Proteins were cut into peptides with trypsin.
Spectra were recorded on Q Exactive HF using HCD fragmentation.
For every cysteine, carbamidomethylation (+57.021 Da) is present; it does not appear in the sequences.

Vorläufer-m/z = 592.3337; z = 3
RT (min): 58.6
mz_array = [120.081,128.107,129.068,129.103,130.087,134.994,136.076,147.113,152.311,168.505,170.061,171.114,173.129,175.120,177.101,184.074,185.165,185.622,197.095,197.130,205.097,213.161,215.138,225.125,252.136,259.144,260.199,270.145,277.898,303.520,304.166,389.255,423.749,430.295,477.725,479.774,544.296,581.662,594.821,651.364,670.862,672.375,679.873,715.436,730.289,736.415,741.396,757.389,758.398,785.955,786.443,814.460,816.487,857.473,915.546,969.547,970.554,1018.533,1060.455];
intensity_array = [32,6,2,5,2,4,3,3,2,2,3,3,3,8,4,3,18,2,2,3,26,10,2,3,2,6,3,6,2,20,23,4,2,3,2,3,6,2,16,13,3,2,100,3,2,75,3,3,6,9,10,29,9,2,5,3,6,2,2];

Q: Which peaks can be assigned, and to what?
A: 120.081: immonium F | 171.114: internal IG | 175.120: y1 | 177.101: a2 | 185.165: internal VI-CO | 197.130: internal LT-H2O | 205.097: b2 | 213.161: internal VI | 215.138: internal LT | 304.166: b3 | 479.774: y8(2+) | 544.296: y9(2+) | 594.821: y10(2+) | 651.364: y11(2+) | 670.862: y12-H2O(2+) | 679.873: y12(2+) | 736.415: y13(2+) | 741.396: y6-NH3 | 785.955: y14(2+) | 814.460: y15(2+)

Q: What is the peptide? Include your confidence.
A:
* FGVIGLTESLAQEVRR	99%

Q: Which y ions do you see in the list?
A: y1, y8, y9, y10, y11, y12, y13, y14 and y15.

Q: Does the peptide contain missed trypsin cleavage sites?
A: Uncut after R15; total 1.